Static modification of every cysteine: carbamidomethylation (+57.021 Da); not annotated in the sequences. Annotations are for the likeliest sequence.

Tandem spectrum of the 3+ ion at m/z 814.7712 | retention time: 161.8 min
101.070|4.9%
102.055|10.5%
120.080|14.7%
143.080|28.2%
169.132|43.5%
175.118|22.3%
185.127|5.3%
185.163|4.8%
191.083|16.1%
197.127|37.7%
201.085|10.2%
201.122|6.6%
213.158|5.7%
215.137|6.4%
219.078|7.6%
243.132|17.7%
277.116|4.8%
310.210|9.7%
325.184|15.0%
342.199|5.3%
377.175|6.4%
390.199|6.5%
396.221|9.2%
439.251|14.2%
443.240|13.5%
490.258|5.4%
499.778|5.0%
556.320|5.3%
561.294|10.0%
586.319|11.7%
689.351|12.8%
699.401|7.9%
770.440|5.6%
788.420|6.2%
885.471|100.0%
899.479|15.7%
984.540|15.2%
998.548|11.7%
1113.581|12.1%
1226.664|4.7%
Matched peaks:
175.118  y1
377.175  y3
490.258  y4
561.294  y5
689.351  y6
788.420  y7
885.471  y8
443.240  y8 2+
984.540  y9
1113.581  y10
1226.664  y11
219.078  b2
191.083  a2
169.132  int(PV-CO)
185.127  int(IA)
185.163  int(VI-CO)
197.127  int(PV)
201.085  int(AE)
201.122  int(LS)
213.158  int(VI)
215.137  int(IE-CO)
243.132  int(IE)
277.116  int(EF)
310.210  int(PVI)
325.184  int(PVQ)
342.199  int(VIE)
390.199  int(IEF)
396.221  int(PVQA)
439.251  int(PVIE)
586.319  int(PVIEF)
699.401  int(PVIEFI)
101.070  immonium Q
102.055  immonium E
120.080  immonium F
First choice: SMPVIEFIAEVLEVPVQALSDR
Confidence in the match: 99%
Alternatives: n/a
Modified residues: none
Precursor mass error: +1.7 ppm
Bonds covered: 11 of 21
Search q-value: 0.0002
Protein: Protein argonaute-1 (Bm4213, A0A0K0JDP1)
Protein positions: 363-384
Order taken from the database: S1-M2, P3-V11, S20-D21

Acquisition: Species sampled: Brugia malayi. Sample details: material: microfilariae; time: microfilariae; treatment: PNGase F deglycosylation in 18O water; extract: total tryptic peptides (no enrichment). Digestion was done with trypsin. Recorded with HCD fragmentation (instrument: Q Exactive).